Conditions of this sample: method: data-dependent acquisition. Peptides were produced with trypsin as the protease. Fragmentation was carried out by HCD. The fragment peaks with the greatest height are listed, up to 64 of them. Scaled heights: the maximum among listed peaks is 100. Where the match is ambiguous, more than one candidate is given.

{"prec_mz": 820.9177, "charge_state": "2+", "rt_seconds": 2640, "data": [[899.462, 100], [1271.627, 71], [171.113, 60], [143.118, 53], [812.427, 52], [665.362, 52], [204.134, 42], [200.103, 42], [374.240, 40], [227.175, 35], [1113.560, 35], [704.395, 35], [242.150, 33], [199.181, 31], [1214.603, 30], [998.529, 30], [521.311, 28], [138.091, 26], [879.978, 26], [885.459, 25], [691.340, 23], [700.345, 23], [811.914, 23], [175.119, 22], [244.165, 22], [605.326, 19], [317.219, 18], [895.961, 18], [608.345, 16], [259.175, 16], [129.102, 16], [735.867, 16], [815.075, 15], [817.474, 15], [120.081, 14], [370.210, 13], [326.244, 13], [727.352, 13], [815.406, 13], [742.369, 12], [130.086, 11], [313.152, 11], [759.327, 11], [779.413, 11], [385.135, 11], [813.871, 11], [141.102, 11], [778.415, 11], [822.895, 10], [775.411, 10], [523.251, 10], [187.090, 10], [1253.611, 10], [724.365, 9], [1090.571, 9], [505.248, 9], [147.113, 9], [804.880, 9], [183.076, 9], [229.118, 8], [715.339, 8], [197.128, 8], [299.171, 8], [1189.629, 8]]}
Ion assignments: no ion series assigned
Ranked matches: no reliable match
Observed mass: 1639.821 Da